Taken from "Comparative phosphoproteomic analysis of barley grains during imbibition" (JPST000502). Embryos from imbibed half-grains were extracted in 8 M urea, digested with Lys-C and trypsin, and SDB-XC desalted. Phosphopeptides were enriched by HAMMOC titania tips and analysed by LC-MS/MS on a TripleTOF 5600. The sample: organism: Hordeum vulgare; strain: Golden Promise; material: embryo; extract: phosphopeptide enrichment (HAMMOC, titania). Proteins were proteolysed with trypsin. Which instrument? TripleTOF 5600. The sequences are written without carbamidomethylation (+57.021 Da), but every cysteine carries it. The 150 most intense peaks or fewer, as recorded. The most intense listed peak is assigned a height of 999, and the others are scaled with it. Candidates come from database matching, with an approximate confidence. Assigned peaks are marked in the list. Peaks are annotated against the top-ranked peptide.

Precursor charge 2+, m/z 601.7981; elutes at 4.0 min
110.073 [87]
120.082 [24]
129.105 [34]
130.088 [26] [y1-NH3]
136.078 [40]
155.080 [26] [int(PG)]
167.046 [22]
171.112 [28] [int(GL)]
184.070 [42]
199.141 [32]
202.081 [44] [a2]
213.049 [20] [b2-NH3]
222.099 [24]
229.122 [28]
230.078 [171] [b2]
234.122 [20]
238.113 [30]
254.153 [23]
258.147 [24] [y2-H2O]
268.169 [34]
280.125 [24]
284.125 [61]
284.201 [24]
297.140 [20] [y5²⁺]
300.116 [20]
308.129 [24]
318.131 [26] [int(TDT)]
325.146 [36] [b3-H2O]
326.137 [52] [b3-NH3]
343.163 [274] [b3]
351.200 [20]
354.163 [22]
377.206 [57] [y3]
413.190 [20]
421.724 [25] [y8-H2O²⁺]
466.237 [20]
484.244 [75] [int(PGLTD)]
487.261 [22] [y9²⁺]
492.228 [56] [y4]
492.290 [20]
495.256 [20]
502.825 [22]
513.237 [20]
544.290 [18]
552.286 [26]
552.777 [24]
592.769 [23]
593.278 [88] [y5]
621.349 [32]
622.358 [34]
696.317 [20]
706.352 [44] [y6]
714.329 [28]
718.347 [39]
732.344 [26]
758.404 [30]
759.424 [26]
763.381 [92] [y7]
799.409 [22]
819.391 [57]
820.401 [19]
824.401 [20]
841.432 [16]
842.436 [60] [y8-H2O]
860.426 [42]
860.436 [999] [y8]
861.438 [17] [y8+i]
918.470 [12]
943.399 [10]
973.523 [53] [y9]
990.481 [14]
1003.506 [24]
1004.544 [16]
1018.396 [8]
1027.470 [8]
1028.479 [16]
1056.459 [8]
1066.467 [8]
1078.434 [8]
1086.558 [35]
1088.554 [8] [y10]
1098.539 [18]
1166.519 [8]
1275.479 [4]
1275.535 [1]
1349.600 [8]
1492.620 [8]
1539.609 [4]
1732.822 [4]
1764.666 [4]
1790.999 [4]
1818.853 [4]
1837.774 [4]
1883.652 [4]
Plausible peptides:
1. NDLPGLTDTEK, probability 0.99
Modified residues: none | Cleavages seen: 8 of 10 | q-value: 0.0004